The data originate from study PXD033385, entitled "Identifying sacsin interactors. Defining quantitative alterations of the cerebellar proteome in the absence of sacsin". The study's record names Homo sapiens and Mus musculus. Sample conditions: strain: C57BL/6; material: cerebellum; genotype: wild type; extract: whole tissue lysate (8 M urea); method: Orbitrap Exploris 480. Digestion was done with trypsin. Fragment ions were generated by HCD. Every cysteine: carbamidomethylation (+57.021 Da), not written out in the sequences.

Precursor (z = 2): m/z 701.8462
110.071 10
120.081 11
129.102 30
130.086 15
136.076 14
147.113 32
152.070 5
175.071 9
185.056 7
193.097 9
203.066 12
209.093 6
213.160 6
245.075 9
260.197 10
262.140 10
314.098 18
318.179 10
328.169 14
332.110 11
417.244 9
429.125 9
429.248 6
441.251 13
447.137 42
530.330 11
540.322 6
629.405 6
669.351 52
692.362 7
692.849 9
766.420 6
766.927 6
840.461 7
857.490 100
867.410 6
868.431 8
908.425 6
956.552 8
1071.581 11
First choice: DSEDVPMVLVGNK [0.99]
PTMs: none
Monoisotopic mass: 1401.6810 Da
Mass error: -2.2 ppm
Share of listed intensity explained: 71%
Bonds covered: 9 of 12
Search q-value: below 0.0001
Peak labels:
ion	m/z
y1	147.113
y3	318.179
y4	417.244
y5	530.330
y6	629.405
y8	857.490
y8(2+)	429.248
y9	956.552
y10	1071.581
b2	203.066
b3	332.110
b4	447.137
y1-H2O	129.102
y1-NH3	130.086
y8-NH3	840.461
b2-H2O	185.056
b3-H2O	314.098
b4-H2O	429.125
a2	175.071
precursor-H2O(2+)	692.849
internal VL	213.160
internal ED	245.075
internal VPM	328.169
internal PMVL	441.251
internal PMVLV	540.322